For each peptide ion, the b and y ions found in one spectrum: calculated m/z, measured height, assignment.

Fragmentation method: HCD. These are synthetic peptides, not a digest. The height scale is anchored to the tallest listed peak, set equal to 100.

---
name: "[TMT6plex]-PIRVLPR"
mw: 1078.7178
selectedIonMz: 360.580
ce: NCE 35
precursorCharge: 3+
mz: [136.589, 175.119, 193.132, 272.172, 298.708, 320.716, 327.223, 348.242, 377.258, 385.256, 404.784, 440.307, 484.324, 596.408, 695.477, 753.509]
rel_int: [4, 93, 2, 91, 100, 7, 11, 40, 11, 52, 41, 53, 80, 2, 4, 1]
ann: ["y_2²⁺", "y_1", "y_3²⁺", "y_2", "b_3²⁺", "y_5²⁺", "b_1", "b_4²⁺", "y_6²⁺", "y_3", "b_5²⁺", "b_2", "y_4", "b_3", "b_4", "y_6"]

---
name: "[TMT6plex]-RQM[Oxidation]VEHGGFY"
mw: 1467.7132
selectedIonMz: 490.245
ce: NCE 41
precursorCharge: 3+
mz: [182.081, 193.639, 257.669, 329.150, 331.186, 380.720, 386.271, 445.242, 513.771, 542.282, 570.793, 760.434, 889.476]
rel_int: [24, 2, 2, 5, 6, 5, 6, 100, 8, 10, 7, 1, 5]
ann: ["y_1", "b_1²⁺", "b_2²⁺", "y_2", "b_3²⁺", "b_4²⁺", "b_1", "b_5²⁺", "b_6²⁺", "b_7²⁺", "b_8²⁺", "b_4", "b_5"]

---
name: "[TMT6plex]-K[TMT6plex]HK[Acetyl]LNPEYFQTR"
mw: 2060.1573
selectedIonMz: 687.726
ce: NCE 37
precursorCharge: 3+
mz: [175.119, 276.167, 294.218, 362.747, 404.225, 447.800, 470.730, 504.342, 551.294, 561.363, 587.428, 609.890, 674.411, 714.357, 724.487, 737.875, 755.943, 829.477, 843.400, 894.593, 940.452, 944.030, 1007.677, 1054.495, 1121.719, 1167.579, 1337.685, 1474.744]
rel_int: [37, 6, 11, 31, 5, 90, 5, 31, 10, 100, 22, 4, 45, 33, 11, 3, 15, 4, 11, 5, 59, 7, 2, 28, 5, 24, 9, 7]
ann: ["y_1", "y_2", "b_1²⁺", "b_2²⁺", "y_3", "b_3²⁺", "y_7²⁺", "b_4²⁺", "y_4", "b_5²⁺", "b_1", "b_6²⁺", "b_7²⁺", "y_5", "b_2", "y_11²⁺", "b_8²⁺", "b_9²⁺", "y_6", "b_3", "y_7", "b_11²⁺", "b_4", "y_8", "b_5", "y_9", "y_10", "y_11"]

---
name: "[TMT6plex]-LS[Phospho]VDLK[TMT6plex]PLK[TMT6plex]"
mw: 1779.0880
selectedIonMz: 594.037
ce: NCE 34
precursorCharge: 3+
mz: [343.254, 376.276, 472.339, 489.360, 510.253, 528.881, 586.413, 597.849, 635.929, 702.917, 719.428, 724.348, 837.432]
rel_int: [12, 9, 12, 2, 4, 100, 48, 19, 25, 1, 2, 11, 1]
ann: ["b_1", "y_1", "y_4²⁺", "y_2", "b_2", "y_5²⁺", "y_3", "b_6²⁺", "y_7²⁺", "b_8²⁺", "y_8²⁺", "b_4", "b_5"]

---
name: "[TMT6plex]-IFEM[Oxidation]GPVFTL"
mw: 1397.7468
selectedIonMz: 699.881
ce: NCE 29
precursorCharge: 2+
mz: [132.102, 233.150, 343.254, 380.218, 490.323, 576.339, 619.365, 633.361, 766.401, 823.422, 1019.543, 1166.612]
rel_int: [3, 53, 4, 19, 6, 3, 14, 2, 33, 76, 100, 35]
ann: ["y_1", "y_2", "b_1", "y_3", "b_2", "y_5", "b_3", "y_6", "b_4", "b_5", "b_7", "b_8"]

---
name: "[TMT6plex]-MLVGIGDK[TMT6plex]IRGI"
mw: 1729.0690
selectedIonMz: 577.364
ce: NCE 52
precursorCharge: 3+
mz: [132.102, 189.123, 345.224, 361.211, 408.287, 458.309, 474.295, 573.363, 579.364, 628.898, 630.385, 685.440, 743.469, 771.484, 800.490, 815.566, 915.517, 987.615, 1100.699, 1157.720, 1256.789]
rel_int: [5, 3, 14, 100, 6, 6, 73, 24, 2, 2, 36, 3, 4, 2, 2, 6, 6, 4, 2, 5, 3]
ann: ["y_1", "y_2", "y_3", "b_1", "y_5²⁺", "y_4", "b_2", "b_3", "y_9²⁺", "y_10²⁺", "b_4", "y_11²⁺", "b_5", "b_10²⁺", "b_6", "y_5", "b_7", "y_7", "y_8", "y_9", "y_10"]